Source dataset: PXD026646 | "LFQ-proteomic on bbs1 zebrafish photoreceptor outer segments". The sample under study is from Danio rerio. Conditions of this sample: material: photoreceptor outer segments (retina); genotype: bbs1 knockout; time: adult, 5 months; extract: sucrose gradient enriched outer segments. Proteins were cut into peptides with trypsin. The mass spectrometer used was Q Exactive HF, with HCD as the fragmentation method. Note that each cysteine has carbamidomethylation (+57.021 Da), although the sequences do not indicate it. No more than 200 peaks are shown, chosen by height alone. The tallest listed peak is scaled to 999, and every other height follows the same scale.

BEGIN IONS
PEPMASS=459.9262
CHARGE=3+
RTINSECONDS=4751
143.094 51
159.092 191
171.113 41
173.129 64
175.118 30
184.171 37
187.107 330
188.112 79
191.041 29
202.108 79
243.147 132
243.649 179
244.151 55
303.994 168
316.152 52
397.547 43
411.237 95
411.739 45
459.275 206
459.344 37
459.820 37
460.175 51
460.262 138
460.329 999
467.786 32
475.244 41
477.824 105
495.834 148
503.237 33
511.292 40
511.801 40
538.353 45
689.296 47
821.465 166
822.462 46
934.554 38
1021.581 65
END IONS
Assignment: LGWSIGPEHLIR
Probability correct: 0.99
Other contenders: none close
PTMs: none
Theoretical neutral mass: 1376.7565 Da
Precursor mass error: +0.2 ppm
Bond coverage: 6 of 11
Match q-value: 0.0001
Measured neutral mass: 1376.757 Da
Stretches of unproven order: L1-G2, G6-E8, H9-I11
Fragment matches: 175.118 y1, 538.353 y4, 821.465 y7, 411.237 y7^2+, 934.554 y8, 467.786 y8^2+, 1021.581 y9, 511.292 y9^2+, 171.113 b2, 159.092 imm W, 411.739 y7^2+ M+1, 822.462 y7 M+1